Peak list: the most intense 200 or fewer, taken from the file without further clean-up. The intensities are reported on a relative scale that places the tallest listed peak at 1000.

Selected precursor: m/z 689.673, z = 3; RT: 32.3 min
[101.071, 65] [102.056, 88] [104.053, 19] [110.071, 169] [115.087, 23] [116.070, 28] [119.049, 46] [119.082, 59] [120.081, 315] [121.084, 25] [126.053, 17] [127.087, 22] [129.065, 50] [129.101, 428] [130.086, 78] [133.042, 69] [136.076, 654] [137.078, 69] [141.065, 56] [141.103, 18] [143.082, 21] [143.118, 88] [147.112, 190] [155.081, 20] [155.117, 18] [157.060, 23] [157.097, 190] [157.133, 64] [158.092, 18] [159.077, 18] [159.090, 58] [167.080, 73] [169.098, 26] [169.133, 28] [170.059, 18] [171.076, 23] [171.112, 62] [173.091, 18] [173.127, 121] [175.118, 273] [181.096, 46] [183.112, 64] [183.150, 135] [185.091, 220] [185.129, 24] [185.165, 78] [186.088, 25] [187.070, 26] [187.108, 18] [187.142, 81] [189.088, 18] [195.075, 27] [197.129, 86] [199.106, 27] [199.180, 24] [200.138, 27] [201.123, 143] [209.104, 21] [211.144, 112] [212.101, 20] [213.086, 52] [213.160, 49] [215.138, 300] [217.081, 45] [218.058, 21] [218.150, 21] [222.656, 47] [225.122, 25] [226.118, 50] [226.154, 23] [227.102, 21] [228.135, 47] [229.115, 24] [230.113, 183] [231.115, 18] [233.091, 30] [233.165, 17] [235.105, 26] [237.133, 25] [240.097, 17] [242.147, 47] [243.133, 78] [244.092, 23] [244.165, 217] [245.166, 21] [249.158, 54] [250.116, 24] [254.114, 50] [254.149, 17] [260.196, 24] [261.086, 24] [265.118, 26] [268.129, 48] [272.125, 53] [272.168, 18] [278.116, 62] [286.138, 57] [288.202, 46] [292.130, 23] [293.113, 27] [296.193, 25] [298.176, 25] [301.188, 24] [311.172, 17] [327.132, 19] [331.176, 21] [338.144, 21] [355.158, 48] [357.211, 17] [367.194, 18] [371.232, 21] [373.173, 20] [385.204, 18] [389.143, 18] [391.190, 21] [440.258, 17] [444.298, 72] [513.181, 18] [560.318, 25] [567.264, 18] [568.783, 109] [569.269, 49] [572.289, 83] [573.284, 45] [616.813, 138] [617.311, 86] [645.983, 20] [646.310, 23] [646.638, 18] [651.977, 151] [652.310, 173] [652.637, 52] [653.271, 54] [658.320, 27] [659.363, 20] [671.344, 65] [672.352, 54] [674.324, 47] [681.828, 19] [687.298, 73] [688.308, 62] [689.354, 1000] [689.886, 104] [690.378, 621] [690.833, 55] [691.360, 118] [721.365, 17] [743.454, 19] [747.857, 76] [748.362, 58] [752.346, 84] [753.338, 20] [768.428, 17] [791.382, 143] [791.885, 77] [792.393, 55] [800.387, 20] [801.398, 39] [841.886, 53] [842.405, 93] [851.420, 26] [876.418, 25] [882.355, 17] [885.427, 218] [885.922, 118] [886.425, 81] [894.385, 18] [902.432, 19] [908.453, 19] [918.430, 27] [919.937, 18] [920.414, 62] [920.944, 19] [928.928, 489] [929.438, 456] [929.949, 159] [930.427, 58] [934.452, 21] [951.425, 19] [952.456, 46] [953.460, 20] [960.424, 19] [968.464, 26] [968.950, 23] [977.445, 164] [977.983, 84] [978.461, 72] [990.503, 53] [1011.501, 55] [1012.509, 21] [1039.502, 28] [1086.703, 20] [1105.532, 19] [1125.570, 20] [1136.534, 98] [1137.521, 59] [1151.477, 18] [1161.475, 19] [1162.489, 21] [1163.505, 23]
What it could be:
1) IPSSTSFDNLETESDRLR (confidence 99%)
Molecular formula: C86H139N25O34; Share of listed intensity explained: 26%; Precursor neutral mass: 2065.997 Da; Residues the ladder does not order: N9-D15
Peaks accounted for:
928.928: y16^2+
120.081: immonium F
175.118: y1
885.427: y15^2+
652.310: y17^3+ isotope
977.445: y17^2+
651.977: y17^3+
791.382: y13^2+
616.813: y10^2+
183.150: a2
885.922: y15^2+ isotope
211.144: b2
102.056: immonium E
617.311: y10^2+ isotope
886.425: y15^2+ 2nd isotope
791.885: y13^2+ isotope
747.857: y12^2+
444.298: y3
920.414: y16-NH3^2+
748.362: y12^2+ isotope
792.393: y13^2+ 2nd isotope
841.886: y14^2+
272.125: internal PSS
254.114: internal PSS-H2O
222.656: y3^2+
674.324: y11^2+
288.202: y2
573.284: b6
968.464: y17-H2O^2+
876.418: y15-H2O^2+
121.084: immonium F isotope
298.176: b3
968.950: y17-NH3^2+
367.194: b4-H2O
919.937: y16-H2O^2+
158.092: y1-NH3
385.204: b4
357.211: a4

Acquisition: The sample was prepared from Arabidopsis thaliana. The sample: strain: Col-0; material: seedling nuclei; time: 15-day-old seedlings; medium: MS medium with 1% sucrose; extract: nuclear protein extract. Enzymatic digestion was performed using trypsin. Data acquired on Q Exactive Plus.